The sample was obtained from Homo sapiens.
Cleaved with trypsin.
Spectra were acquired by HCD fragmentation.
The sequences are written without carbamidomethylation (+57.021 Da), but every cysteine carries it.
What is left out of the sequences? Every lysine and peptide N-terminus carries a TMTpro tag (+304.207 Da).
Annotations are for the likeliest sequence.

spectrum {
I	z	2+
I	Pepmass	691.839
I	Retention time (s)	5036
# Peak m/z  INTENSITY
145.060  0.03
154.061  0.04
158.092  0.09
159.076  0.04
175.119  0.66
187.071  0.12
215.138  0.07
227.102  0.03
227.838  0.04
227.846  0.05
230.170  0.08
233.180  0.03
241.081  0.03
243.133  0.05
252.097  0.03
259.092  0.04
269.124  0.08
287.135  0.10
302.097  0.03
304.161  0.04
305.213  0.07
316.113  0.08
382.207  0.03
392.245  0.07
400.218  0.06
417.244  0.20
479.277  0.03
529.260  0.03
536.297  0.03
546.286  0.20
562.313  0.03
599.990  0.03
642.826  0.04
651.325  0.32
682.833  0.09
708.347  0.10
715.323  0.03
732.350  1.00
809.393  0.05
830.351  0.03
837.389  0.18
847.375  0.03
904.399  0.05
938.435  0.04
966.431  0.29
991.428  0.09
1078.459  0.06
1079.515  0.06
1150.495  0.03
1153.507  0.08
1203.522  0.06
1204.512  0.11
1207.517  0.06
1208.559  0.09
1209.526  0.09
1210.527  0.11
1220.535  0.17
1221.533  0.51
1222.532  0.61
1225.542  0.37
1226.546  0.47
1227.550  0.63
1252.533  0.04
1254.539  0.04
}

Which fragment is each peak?
145.060 SG internal | 158.092 y1-NH3+ | 159.076 GE-CO internal | 175.119 y1+ | 187.071 GE internal | 215.138 EL-CO internal | 241.081 EE-H2O internal | 243.133 EL internal | 259.092 EE internal | 287.135 y2-NH3+ | 302.097 DGE internal | 304.161 y2+ | 305.213 tag ion | 316.113 GEE internal | 392.245 b1+ | 400.218 y3-NH3+ | 417.244 y3+ | 479.277 b2+ | 529.260 y4-NH3+ | 536.297 b3+ | 546.286 y4+ | 651.325 b4+ | 682.833 precursor-H2O++ | 708.347 b5+ | 715.323 y6-NH3+ | 732.350 y6+ | 809.393 a6+ | 830.351 y7-NH3+ | 837.389 b6+ | 847.375 y7+ | 904.399 y8+ | 938.435 a7+ | 966.431 b7+ | 991.428 y9+ | 1079.515 b8+ | 1208.559 b9+

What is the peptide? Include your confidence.
1. SSGDGEELER (0.99)

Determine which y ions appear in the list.
y1, y2, y3, y4, y6, y7, y8 and y9.

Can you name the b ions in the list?
b1, b2, b3, b4, b5, b6, b7, b8 and b9.